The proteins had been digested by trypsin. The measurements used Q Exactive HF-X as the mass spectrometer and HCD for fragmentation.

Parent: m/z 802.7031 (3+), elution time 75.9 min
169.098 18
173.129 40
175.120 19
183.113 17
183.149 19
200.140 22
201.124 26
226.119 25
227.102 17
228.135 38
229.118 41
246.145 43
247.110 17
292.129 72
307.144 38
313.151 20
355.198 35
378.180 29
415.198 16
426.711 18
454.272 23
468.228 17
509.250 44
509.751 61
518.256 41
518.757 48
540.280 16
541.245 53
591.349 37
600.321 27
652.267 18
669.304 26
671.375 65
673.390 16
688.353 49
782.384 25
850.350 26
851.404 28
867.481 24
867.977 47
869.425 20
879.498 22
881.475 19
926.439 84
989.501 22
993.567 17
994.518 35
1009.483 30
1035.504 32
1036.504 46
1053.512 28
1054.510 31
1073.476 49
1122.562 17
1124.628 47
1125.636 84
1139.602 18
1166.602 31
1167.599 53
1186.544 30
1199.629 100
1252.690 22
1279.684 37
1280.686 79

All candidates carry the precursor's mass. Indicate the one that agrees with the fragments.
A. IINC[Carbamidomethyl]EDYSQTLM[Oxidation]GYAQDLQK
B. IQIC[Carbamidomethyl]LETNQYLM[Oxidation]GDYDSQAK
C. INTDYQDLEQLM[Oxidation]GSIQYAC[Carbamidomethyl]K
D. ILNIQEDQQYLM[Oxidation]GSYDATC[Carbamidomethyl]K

C
Matched fragment ions of the b and y series: 0 for A, 0 for B, 10 for C and 1 for D.

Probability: 0.99
Ions assigned: 200.140 -> a2 | 228.135 -> b2 | 307.144 -> y2 | 378.180 -> y3 | 541.245 -> y4 | 669.304 -> y5 | 782.384 -> y6 | 850.350 -> b7 | 851.404 -> y7-H2O | 869.425 -> y7 | 926.439 -> y8 | 1009.483 -> y9-CH4SO | 1073.476 -> y9 | 1122.562 -> y10-CH4SO
Apparently also in the isolation window: RAAANFGYTTLLPEKVPQSINI (3+), giving 246.145 -> y2 | 671.375 -> y6 | 688.353 -> b7 | 1053.512 -> b10 | 1124.628 -> y10 | 1166.602 -> b11 | 1279.684 -> b12